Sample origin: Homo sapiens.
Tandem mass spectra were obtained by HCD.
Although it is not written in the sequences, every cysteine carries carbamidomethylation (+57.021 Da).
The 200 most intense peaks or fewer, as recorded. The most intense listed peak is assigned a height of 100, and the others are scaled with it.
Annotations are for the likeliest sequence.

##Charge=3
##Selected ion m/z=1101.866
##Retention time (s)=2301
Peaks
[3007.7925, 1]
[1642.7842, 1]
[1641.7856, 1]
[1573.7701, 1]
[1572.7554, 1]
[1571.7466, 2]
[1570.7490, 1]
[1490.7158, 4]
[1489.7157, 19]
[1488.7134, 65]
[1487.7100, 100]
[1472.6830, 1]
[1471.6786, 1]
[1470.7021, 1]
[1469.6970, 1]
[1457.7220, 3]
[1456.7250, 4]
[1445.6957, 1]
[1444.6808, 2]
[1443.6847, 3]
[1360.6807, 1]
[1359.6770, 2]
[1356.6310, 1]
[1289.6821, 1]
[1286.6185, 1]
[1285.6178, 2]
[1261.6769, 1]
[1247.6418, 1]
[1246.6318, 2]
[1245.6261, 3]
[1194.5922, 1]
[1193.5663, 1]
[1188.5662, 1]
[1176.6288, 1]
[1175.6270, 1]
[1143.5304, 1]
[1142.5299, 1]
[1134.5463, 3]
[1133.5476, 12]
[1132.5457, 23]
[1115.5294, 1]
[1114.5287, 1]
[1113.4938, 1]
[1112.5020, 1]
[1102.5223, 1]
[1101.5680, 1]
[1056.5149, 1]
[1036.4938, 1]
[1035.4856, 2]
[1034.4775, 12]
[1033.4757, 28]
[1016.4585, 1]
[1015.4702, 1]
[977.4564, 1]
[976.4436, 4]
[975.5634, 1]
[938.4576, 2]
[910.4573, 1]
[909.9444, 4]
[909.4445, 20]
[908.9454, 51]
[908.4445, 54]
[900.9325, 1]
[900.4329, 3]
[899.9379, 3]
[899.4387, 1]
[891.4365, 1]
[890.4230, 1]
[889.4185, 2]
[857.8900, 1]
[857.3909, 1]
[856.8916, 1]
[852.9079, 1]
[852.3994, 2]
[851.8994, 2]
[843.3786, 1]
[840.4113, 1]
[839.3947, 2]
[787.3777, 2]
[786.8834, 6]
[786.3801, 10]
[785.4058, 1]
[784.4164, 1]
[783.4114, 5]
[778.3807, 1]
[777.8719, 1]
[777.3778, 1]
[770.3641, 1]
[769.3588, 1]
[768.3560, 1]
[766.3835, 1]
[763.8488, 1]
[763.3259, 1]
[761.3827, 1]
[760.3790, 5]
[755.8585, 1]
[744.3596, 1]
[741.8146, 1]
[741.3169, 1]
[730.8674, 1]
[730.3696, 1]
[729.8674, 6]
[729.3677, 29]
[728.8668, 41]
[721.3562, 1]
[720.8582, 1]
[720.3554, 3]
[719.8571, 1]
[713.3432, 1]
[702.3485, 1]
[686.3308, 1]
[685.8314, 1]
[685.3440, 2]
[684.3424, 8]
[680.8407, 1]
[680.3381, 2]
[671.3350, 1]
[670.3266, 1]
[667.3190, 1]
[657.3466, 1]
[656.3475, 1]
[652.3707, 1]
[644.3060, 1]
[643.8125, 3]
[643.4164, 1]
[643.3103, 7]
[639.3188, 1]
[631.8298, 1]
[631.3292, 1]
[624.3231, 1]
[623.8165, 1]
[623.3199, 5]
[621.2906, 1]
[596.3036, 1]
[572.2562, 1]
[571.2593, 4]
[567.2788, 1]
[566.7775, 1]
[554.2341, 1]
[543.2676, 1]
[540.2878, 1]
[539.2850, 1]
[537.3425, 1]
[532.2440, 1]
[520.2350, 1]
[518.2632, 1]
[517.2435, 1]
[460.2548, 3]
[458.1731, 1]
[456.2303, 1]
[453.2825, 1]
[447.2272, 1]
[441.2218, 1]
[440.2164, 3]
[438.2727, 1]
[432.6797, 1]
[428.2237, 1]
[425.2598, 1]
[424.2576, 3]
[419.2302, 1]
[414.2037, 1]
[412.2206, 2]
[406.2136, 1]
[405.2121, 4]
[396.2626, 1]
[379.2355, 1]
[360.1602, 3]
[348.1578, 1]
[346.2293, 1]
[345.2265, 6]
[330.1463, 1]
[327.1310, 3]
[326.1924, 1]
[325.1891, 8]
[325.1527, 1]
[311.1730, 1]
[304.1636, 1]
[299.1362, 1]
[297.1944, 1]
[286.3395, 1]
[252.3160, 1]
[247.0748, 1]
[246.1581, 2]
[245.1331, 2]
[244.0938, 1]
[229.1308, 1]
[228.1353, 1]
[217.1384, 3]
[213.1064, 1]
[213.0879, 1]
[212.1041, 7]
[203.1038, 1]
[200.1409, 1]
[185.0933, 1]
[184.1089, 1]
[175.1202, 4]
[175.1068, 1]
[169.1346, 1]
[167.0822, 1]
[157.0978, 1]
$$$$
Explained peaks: 175.1202 is y1 +R | 246.1581 is y2 +A | 345.2265 is y3 +V | 460.2548 is y4 +D | 623.3199 is y5 +Y | 760.3790 is y6 +H | 889.4185 is y7 +E | 1033.4757 is y9 +GS | 517.2435 is y9^2 | 1132.5457 is y10 +V | 566.7775 is y10^2 | 1245.6261 is y11 +I | 1359.6770 is y12 +N | 680.3381 is y12^2 | 1456.7250 is y13 +P | 728.8668 is y13^2 | 1571.7466 is y14 +D | 786.3801 is y14^2 | 229.1308 is y2-NH3 | 1015.4702 is y9-H2O | 1016.4585 is y9-NH3 | 1114.5287 is y10-H2O | 719.8571 is y13-H2O^2 | 720.3554 is y13-NH3^2 | 777.3778 is y14-H2O^2 | 777.8719 is y14-NH3^2 | 1285.6178 is y23-H2O^2 | 1471.6786 is b27-NH3^2 | 325.1891 is PNI internal | 327.1310 is DPN internal | 424.2576 is PNIV internal | 440.2164 is DPNI internal | 326.1924 is PNI internal isotope | 346.2293 is y3 isotope | 425.2598 is PNIV internal isotope | 441.2218 is DPNI internal isotope | 567.2788 is y10^2 isotope | 624.3231 is y5 isotope | 680.8407 is y12^2 isotope | 720.8582 is y13-NH3^2 isotope | 721.3562 is y13-NH3^2 2nd isotope | 729.3677 is y13^2 isotope | 729.8674 is y13^2 2nd isotope | 730.3696 is y13^2 3rd isotope | 761.3827 is y6 isotope | 778.3807 is y14-NH3^2 isotope | 786.8834 is y14^2 isotope | 787.3777 is y14^2 2nd isotope | 890.4230 is y7 isotope | 1034.4775 is y9 isotope | 1035.4856 is y9 2nd isotope | 1036.4938 is y9 3rd isotope | 1115.5294 is y10-H2O isotope | 1133.5476 is y10 isotope | 1134.5463 is y10 2nd isotope | 1246.6318 is y11 isotope | 1247.6418 is y11 2nd isotope | 1360.6807 is y12 isotope | 1457.7220 is y13 isotope | 1572.7554 is y14 isotope | 1573.7701 is y14 2nd isotope
ID: GIYPAVDPLDSTSRIM[+15.9949]DPNIVGSEHYDVAR (0.90)
Bonds covered: 13 of 29 | Organism: Homo sapiens | Measured neutral mass: 3302.576 Da | Stretches of unproven order: G1-M16, G22-S23